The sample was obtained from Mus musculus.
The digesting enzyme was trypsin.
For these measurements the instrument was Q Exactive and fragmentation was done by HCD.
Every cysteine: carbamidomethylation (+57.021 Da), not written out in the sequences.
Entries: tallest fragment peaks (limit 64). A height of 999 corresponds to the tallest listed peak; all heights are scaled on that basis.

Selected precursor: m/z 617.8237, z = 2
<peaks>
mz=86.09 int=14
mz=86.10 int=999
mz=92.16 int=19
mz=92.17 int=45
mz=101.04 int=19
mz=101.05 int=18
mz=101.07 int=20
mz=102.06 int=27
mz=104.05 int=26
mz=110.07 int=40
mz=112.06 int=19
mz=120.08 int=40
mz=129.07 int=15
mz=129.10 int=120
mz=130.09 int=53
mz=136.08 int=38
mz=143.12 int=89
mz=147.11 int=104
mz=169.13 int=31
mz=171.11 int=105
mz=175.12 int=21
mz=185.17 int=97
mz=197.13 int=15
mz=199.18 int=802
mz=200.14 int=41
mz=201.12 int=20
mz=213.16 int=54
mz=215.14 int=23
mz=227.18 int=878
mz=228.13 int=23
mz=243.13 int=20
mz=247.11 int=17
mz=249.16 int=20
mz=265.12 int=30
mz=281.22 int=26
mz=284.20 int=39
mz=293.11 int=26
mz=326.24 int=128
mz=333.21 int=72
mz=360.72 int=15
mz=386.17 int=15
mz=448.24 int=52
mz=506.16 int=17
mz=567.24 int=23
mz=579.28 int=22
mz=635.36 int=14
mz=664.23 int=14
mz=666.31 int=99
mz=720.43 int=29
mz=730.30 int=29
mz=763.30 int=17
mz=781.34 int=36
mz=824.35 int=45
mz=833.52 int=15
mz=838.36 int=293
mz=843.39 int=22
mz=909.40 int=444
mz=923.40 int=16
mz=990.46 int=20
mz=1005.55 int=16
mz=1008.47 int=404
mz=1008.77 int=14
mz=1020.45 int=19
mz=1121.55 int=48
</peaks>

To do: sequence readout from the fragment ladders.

Precursor m/z 617.8237 at 2+ works out to 1233.633 Da neutral mass.

y series, read from the C-terminus, beginning at water plus a proton (19.018):
y1 147.11: +128.09 = K
y3 333.21: +186.10 = possibly S + V (order not shown)
y4 448.24: +115.03 = D
y5 579.28: +131.04 = M
y6 666.31: +87.03 = S
y7 781.34: +115.03 = D
y8 838.36: +57.02 = G
y9 909.40: +71.04 = A
y10 1008.47: +99.07 = V
y11 1121.55: +113.08 = L/I
From the end of the y ladder to the whole peptide (MH+): 113.09 = L/I

The b series is read from the N-terminus and starts from a proton (1.007):
b2 227.18: +226.17 = maybe L/I + L/I
b3 326.24: +99.06 = V

What the steps support is LLVAGDSMD[gap 186.10]K; they leave the rest open. Leu and Ile weigh the same, so both are written L.

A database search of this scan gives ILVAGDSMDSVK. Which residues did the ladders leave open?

The gap of 186.10 is SV, calculated 186.100.
Total: 1233.627 Da calculated, 1233.633 Da from the precursor.

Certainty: 0.99
Peak labels:
immonium L/I: 86.10
b2: 227.18
a2: 199.18
y9: 909.40
y10: 1008.47
y8: 838.36
b3: 326.24
y1-H2O: 129.10
internal VA: 171.11
y1: 147.11
y6: 666.31
internal LV-CO: 185.17
internal VA-CO: 143.12
y3: 333.21
internal LV: 213.16
y1-NH3: 130.09
y4: 448.24
y11: 1121.55
internal LVA: 284.20
y7: 781.34
immonium M: 104.05
internal VAG: 228.13
y5: 579.28
y10-H2O: 990.46
internal AG-CO: 101.07
internal AG: 129.07